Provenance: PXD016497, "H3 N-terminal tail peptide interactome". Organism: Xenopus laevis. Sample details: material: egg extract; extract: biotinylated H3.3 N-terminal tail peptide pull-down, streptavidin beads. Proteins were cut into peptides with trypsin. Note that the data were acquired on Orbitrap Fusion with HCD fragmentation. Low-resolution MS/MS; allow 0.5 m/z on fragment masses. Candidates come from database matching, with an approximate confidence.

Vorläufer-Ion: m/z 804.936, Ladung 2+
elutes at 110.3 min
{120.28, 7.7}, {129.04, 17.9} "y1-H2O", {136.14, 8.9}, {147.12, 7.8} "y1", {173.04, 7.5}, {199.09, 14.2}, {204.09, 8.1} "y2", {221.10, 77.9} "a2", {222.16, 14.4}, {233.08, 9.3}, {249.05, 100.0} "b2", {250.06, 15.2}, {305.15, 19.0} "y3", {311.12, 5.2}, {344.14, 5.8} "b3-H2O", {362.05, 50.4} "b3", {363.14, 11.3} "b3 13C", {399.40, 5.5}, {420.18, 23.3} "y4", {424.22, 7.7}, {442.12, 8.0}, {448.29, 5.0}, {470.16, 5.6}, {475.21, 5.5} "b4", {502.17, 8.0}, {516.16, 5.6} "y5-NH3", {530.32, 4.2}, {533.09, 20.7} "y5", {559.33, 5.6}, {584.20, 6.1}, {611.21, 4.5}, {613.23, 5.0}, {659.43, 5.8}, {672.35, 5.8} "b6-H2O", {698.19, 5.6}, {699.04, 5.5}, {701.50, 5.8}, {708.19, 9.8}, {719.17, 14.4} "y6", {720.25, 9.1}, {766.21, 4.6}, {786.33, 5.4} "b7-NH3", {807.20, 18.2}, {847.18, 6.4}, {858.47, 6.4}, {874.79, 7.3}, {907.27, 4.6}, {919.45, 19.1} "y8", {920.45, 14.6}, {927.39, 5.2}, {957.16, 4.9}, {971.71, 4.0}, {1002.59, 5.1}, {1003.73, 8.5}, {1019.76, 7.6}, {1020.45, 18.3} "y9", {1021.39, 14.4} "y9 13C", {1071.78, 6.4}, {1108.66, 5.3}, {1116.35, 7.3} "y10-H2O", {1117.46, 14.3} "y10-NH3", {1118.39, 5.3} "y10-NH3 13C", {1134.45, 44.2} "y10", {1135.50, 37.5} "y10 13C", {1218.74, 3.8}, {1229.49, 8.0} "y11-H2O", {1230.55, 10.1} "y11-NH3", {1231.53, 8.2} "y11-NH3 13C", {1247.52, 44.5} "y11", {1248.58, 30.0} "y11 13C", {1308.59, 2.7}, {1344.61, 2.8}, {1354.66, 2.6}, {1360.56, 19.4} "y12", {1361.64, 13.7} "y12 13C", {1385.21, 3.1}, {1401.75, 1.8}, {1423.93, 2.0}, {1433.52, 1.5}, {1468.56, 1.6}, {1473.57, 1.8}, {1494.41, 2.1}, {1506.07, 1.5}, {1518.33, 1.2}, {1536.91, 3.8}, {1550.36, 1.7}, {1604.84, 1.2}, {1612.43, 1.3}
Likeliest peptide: TFILNTISWLDTGK
Reliability: 99%
Bond coverage: 11 of 13
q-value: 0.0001
Protein: TRPM8 channel-associated factor homolog (LOC108711268, A0A1L8GZZ1)
Position in protein: 279-292
Organism: Xenopus laevis
Order taken from the database: T1-F2, I7-S8